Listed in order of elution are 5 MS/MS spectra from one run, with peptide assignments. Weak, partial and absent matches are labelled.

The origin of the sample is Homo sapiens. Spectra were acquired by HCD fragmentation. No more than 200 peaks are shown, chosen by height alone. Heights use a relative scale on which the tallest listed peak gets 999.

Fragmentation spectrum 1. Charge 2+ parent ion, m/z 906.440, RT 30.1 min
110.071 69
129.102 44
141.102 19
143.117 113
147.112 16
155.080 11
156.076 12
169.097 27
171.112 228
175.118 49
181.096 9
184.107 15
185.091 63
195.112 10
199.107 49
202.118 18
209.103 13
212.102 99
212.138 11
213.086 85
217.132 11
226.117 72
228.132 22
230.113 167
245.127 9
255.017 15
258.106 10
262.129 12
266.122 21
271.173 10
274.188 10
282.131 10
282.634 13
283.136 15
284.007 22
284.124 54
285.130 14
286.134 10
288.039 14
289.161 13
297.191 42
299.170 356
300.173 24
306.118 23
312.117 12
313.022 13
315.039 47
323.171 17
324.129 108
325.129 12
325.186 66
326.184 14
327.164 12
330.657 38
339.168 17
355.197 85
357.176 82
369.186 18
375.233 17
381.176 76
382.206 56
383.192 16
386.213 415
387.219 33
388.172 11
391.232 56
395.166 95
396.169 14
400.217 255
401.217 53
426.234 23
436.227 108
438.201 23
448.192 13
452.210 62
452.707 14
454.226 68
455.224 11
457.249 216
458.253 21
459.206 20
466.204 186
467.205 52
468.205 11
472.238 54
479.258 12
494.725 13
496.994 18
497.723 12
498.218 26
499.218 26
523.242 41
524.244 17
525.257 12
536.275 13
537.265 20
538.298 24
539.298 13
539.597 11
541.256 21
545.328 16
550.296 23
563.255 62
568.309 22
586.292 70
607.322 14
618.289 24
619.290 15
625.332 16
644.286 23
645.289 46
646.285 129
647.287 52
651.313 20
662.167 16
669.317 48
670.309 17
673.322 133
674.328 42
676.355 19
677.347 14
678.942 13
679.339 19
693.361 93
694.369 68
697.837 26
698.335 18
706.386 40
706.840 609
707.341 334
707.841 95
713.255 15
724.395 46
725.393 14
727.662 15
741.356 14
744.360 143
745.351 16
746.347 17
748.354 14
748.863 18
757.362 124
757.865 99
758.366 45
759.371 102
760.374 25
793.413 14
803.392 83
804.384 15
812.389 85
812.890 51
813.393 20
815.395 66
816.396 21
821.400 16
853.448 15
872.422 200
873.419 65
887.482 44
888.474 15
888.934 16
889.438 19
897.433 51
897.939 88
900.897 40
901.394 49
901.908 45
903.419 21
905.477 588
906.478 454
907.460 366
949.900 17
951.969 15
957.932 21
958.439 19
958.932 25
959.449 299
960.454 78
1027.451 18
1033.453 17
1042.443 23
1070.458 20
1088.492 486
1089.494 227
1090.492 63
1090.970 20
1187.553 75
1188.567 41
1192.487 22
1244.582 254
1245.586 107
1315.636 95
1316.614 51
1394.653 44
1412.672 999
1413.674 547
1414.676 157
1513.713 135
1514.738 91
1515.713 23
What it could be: {"AVQTPAGVESGAASEAPGGR": "good, 90%"}
Monoisotopic mass: 1810.8810 Da; Bond coverage: 16 of 19
Fragment annotation: {"141.102": "int PA-CO", "143.117": "a2", "155.080": "int PG", "169.097": "int PA", "171.112": "b2", "175.118": "y1", "181.096": "int TP-H2O", "199.107": "int TP", "202.118": "int QT-CO", "212.102": "int PGG", "226.117": "int PAG", "228.132": "int VQ", "230.113": "int QT", "271.173": "a3", "289.161": "y3", "299.170": "b3", "300.173": "b3 M+1", "325.186": "int PAGV", "327.164": "int QTP", "357.176": "int AGVE", "369.186": "y4-NH3", "382.206": "b4-H2O", "383.192": "b4-NH3", "386.213": "y4", "387.219": "y4 M+1", "400.217": "b4", "401.217": "b4 M+1", "426.234": "int VQTP", "454.226": "int PAGVE", "457.249": "y5", "458.253": "y5 M+1", "479.258": "b5-H2O", "541.256": "int PAGVES", "550.296": "b6-H2O", "568.309": "b6", "586.292": "y6", "607.322": "b7-H2O", "625.332": "b7", "673.322": "y7", "674.328": "y7 M+1", "697.837": "y16-H2O++", "698.335": "y16-H2O++ M+1", "706.386": "b8-H2O", "706.840": "y16++", "707.341": "y16++ M+1", "707.841": "y16++ M+2", "724.395": "b8", "725.393": "b8 M+1", "744.360": "y8", "748.354": "y17-H2O++", "757.362": "y17++", "757.865": "y17++ M+1", "758.366": "y17++ M+2", "812.389": "y18-H2O++", "812.890": "y18-H2O++ M+1", "813.393": "y18-H2O++ M+2", "815.395": "y9", "816.396": "y9 M+1", "872.422": "y10", "873.419": "y10 M+1", "897.433": "precursor-H2O++", "897.939": "precursor-NH3++", "959.449": "y11", "960.454": "y11 M+1", "1088.492": "y12", "1089.494": "y12 M+1", "1090.492": "y12 M+2", "1187.553": "y13", "1244.582": "y14", "1245.586": "y14 M+1", "1394.653": "y16-H2O", "1412.672": "y16", "1413.674": "y16 M+1", "1414.676": "y16 M+2", "1513.713": "y17"}

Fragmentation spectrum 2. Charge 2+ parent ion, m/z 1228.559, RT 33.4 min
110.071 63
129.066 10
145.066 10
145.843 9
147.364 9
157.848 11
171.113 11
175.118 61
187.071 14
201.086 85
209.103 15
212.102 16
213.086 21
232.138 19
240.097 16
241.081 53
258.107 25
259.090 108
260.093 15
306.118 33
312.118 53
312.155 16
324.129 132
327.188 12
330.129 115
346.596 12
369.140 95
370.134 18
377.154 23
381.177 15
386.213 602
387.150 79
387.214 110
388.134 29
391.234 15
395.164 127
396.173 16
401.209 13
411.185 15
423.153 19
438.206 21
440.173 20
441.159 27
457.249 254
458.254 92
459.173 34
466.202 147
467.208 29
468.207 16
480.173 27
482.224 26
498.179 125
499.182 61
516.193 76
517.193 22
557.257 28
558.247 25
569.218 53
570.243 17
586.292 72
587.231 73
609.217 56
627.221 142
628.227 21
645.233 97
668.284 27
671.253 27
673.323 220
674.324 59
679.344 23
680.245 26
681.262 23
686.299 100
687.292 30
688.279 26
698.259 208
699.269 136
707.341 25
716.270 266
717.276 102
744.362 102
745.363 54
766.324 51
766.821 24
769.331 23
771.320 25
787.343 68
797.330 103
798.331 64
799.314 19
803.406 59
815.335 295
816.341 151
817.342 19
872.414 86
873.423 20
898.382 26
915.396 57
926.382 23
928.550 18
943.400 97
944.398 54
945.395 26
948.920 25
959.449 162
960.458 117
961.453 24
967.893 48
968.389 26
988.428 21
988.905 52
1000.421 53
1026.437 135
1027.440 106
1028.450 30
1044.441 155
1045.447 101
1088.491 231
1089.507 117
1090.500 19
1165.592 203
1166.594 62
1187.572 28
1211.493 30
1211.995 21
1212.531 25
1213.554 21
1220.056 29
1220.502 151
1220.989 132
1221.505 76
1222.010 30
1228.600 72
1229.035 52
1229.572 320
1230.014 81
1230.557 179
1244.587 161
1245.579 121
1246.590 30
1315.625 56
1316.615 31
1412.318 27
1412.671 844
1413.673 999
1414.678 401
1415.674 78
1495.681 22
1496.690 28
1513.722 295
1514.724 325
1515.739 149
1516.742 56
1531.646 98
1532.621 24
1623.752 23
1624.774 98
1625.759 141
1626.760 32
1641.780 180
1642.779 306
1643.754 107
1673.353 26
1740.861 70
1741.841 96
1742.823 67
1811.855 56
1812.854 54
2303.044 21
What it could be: {"EGAEEEAVQTPAGVESGAASEAPGGR": "firm, 99%"}
Monoisotopic mass: 2455.1099 Da; Bond coverage: 22 of 25
Fragment annotation: {"129.066": "int GA", "171.113": "int AV", "175.118": "y1", "187.071": "b2", "201.086": "int AE", "212.102": "int PGG", "232.138": "y2", "240.097": "b3-H2O", "241.081": "int EE-H2O", "258.107": "b3", "259.090": "int EE", "260.093": "int EE M+1", "312.118": "int AEE-H2O", "330.129": "int AEE", "369.140": "b4-H2O", "386.213": "y4", "387.150": "b4", "387.214": "y4 M+1", "388.134": "int EEE", "457.249": "y5", "458.254": "y5 M+1", "459.173": "int AEEE", "498.179": "b5-H2O", "499.182": "b5-H2O M+1", "516.193": "b5", "517.193": "b5 M+1", "586.292": "y6", "627.221": "b6-H2O", "628.227": "b6-H2O M+1", "645.233": "b6", "673.323": "y7", "674.324": "y7 M+1", "688.279": "a7", "698.259": "b7-H2O", "716.270": "b7", "717.276": "b7 M+1", "744.362": "y8", "745.363": "y8 M+1", "787.343": "a8", "797.330": "b8-H2O", "798.331": "b8-H2O M+1", "815.335": "b8", "816.341": "b8 M+1", "817.342": "b8 M+2", "872.414": "y10", "873.423": "y10 M+1", "915.396": "a9", "926.382": "b9-NH3", "943.400": "b9", "944.398": "b9 M+1", "945.395": "b9 M+2", "959.449": "y11", "960.458": "y11 M+1", "1026.437": "b10-H2O", "1027.440": "b10-H2O M+1", "1028.450": "b10-H2O M+2", "1044.441": "b10", "1045.447": "b10 M+1", "1088.491": "y12", "1187.572": "y13", "1212.531": "b12", "1220.056": "precursor-NH3++", "1244.587": "y14", "1315.625": "y15", "1412.671": "y16", "1413.673": "y16 M+1", "1414.678": "y16 M+2", "1415.674": "y16 M+3", "1496.690": "y17-NH3", "1513.722": "y17", "1514.724": "y17 M+1", "1515.739": "y17 M+2", "1516.742": "y17 M+3", "1623.752": "y18-H2O", "1641.780": "y18", "1642.779": "y18 M+1", "1740.861": "y19"}

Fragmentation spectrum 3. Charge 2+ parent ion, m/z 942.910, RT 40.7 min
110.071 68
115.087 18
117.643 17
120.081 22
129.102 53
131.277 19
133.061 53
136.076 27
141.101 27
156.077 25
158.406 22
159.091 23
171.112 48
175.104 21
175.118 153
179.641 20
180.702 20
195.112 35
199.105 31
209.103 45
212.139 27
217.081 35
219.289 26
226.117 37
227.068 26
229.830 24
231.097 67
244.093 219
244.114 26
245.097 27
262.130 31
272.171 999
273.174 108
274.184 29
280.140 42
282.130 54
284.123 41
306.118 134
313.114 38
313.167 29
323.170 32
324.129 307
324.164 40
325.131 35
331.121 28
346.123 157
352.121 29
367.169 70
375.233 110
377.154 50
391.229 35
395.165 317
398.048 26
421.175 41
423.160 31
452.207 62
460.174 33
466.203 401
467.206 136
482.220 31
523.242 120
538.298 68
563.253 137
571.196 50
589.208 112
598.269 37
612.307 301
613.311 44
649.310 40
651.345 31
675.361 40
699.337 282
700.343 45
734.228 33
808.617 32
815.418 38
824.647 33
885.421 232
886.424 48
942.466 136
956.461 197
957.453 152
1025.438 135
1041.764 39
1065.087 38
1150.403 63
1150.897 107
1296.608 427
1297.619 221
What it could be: {"DQSEEPGWAWSPQDPR": "firm, 99%"}
Monoisotopic mass: 1883.8075 Da; Bond coverage: 10 of 15
Fragment annotation: {"159.091": "Imm-W", "175.118": "y1", "217.081": "int SE", "226.117": "int PQ", "227.068": "b2-NH3", "244.093": "b2", "245.097": "b2 M+1", "272.171": "y2", "273.174": "y2 M+1", "284.123": "int EPG", "313.114": "b3-H2O", "331.121": "b3", "346.123": "int SEE", "460.174": "b4", "563.253": "y9-NH3++", "571.196": "b5-H2O", "589.208": "b5", "612.307": "y5", "613.311": "y5 M+1", "699.337": "y6", "700.343": "y6 M+1", "885.421": "y7", "886.424": "y7 M+1", "956.461": "y8", "1296.608": "y11", "1297.619": "y11 M+1"}

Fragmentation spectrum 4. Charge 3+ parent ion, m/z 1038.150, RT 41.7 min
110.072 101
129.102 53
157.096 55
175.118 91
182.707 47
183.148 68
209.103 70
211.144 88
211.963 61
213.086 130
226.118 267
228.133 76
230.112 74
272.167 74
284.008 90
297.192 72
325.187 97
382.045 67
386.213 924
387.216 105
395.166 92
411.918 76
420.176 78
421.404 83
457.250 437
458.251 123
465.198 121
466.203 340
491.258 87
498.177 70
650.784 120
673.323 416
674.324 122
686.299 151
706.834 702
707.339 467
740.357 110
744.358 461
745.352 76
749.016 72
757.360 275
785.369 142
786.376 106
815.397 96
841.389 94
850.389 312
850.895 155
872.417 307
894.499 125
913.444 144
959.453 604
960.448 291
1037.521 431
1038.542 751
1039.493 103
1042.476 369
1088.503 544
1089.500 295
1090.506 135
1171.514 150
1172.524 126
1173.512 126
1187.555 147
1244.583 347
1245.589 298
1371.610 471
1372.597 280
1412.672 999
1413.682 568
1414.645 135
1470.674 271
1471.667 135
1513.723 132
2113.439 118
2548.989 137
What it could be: {"LPPNSFEGAEEEAVQTPAGVESGAASEAPGGR as its M+1 isotope": "good, 90%"}
Monoisotopic mass: 3110.4429 Da; Bond coverage: 20 of 31
Fragment annotation: {"129.102": "int GV-CO", "157.096": "int GV", "175.118": "y1", "183.148": "a2", "211.144": "b2", "226.118": "int PAG", "228.133": "int VQ", "230.112": "int QT", "325.187": "int PAGV", "386.213": "y4", "387.216": "y4 M+1", "457.250": "y5", "458.251": "y5 M+1", "491.258": "b5-H2O", "673.323": "y7", "674.324": "y7 M+1", "706.834": "y16++", "707.339": "y16++ M+1", "744.358": "y8", "757.360": "y17++", "785.369": "b7", "786.376": "b7 M+1", "815.397": "y9", "872.417": "y10", "913.444": "b9", "959.453": "y11", "960.448": "y11 M+1", "1042.476": "b10", "1088.503": "y12", "1089.500": "y12 M+1", "1090.506": "y12 M+2", "1171.514": "b11", "1172.524": "b11 M+1", "1187.555": "y13", "1244.583": "y14", "1245.589": "y14 M+1", "1371.610": "b13", "1412.672": "y16", "1413.682": "y16 M+1", "1470.674": "b14", "1471.667": "b14 M+1", "1513.723": "y17"}

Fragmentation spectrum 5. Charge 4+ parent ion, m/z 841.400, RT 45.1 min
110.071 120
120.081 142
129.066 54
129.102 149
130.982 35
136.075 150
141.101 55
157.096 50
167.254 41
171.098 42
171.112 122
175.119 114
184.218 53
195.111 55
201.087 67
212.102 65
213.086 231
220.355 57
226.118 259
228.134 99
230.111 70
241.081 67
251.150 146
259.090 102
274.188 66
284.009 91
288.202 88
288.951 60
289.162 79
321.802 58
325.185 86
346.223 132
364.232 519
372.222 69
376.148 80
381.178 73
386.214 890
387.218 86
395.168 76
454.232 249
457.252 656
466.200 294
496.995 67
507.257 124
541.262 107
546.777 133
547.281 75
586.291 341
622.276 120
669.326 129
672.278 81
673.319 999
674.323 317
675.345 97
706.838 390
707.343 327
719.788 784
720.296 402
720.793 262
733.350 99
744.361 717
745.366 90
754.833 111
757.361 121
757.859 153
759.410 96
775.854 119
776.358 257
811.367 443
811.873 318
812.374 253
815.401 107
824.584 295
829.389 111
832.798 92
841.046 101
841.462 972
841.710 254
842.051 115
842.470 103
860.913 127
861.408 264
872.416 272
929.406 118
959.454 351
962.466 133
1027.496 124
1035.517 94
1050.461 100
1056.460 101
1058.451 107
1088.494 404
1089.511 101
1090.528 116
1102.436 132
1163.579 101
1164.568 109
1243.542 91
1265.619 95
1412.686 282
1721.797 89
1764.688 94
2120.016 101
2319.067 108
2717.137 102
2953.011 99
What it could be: {"HLLPPNSFEGAEEEAVQTPAGVESGAASEAPGGR as its M+1 isotope": "fair, 80%", "HLLPPNSFEGAEEEAVQ[Deamidated]TPAGVESGAASEAPGGR": "speculative, 10%"}
Fragment annotation (top candidate): {"110.071": "Imm-H", "120.081": "Imm-F", "129.066": "int GA", "129.102": "int GV-CO", "157.096": "int GV", "171.112": "int AV", "175.119": "y1", "195.111": "int PP", "201.087": "int AE", "212.102": "int PN", "226.118": "int PAG", "228.134": "int VQ", "230.111": "int QT", "241.081": "int EE-H2O", "251.150": "b2", "259.090": "int EE", "289.162": "y3", "325.185": "int PAGV", "346.223": "b3-H2O", "364.232": "b3", "386.214": "y4", "387.218": "y4 M+1", "457.252": "y5", "541.262": "int PAGVES", "546.777": "b10++", "547.281": "b10++ M+1", "586.291": "y6", "673.319": "y7", "674.323": "y7 M+1", "706.838": "y16++", "707.343": "y16++ M+1", "744.361": "y8", "745.366": "y8 M+1", "757.361": "y17++", "757.859": "y17++ M+1", "759.410": "b7", "775.854": "b14++", "776.358": "b14++ M+1", "811.367": "b15++", "811.873": "b15++ M+1", "812.374": "b15++ M+2", "815.401": "y9", "860.913": "b16++", "861.408": "b16++ M+1", "872.416": "y10", "959.454": "y11", "962.466": "y21-NH3++", "1035.517": "b9", "1088.494": "y12", "1163.579": "b11", "1412.686": "y16"}